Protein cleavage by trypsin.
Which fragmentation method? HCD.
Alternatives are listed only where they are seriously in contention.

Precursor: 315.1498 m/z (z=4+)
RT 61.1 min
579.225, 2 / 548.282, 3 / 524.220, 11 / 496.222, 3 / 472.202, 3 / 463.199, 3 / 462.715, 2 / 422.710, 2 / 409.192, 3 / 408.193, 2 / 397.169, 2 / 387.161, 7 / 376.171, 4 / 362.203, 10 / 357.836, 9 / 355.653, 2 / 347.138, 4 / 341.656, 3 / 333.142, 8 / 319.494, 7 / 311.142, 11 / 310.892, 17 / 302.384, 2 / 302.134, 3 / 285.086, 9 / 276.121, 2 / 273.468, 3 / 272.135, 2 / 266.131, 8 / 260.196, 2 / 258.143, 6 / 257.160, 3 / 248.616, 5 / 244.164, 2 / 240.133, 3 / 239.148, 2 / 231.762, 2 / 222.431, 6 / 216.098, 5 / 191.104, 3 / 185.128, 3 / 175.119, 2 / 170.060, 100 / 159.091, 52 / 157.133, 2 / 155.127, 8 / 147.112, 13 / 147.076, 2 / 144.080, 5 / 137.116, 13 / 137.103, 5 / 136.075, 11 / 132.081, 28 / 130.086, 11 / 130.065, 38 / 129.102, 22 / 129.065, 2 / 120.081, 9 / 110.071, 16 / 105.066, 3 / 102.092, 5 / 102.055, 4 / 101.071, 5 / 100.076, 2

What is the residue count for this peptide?
9 residues.

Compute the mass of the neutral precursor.
1256.570 Da; that is (m/z − 1.00728) times 4.

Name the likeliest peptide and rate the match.
WDDRHWSQK
Posterior probability: 99%
Lower-ranked matches: none in contention

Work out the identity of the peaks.
101.07 is immonium Q, 110.07 is immonium H, 129.10 is y1-H2O+, 130.09 is y1-NH3+, 147.11 is y1+, 159.09 is immonium W, 257.16 is y2-H2O+, 258.14 is y2-NH3+, 266.13 is y4-NH3++, 310.89 is p-NH3++++, 311.14 is p-NH3++++ M+1, 319.49 is y7+++, 347.14 is b5-NH3++, 355.65 is b5++, 357.84 is y8+++, 362.20 is y3+, 387.16 is int. DDR, 409.19 is int. DRH, 524.22 is int. DDRH, 548.28 is y4+

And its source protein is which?
Probable ATP-dependent RNA helicase DDX23 (DDX23, Q9BUQ8), residues 352 to 360.

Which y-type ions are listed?
y1, y3, y4, y7 and y8.

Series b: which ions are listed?
b5.